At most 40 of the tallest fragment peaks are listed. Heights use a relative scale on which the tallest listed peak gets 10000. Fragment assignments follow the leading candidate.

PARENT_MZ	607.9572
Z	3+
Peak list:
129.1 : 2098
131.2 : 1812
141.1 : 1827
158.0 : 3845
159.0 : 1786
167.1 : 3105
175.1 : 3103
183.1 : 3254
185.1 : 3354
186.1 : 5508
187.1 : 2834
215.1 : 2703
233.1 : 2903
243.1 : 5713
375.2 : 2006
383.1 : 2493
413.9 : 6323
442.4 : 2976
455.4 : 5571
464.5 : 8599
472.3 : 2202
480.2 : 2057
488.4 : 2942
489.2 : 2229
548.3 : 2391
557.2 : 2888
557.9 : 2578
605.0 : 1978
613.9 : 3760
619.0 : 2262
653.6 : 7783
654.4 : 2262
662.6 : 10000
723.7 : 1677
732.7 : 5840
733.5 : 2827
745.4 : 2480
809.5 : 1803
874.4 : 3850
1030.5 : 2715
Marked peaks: nothing assigned
Best hit: none found

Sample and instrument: Sample organism: Rattus norvegicus. Recorded for this sample: strain: Sprague Dawley; material: ventral tegmental area tissue; extract: RIPA lysate, SDS-PAGE in-gel trypsin digest. Spectra were acquired on Orbitrap Fusion Lumos. MS2 resolution: low (0.5 m/z tolerance).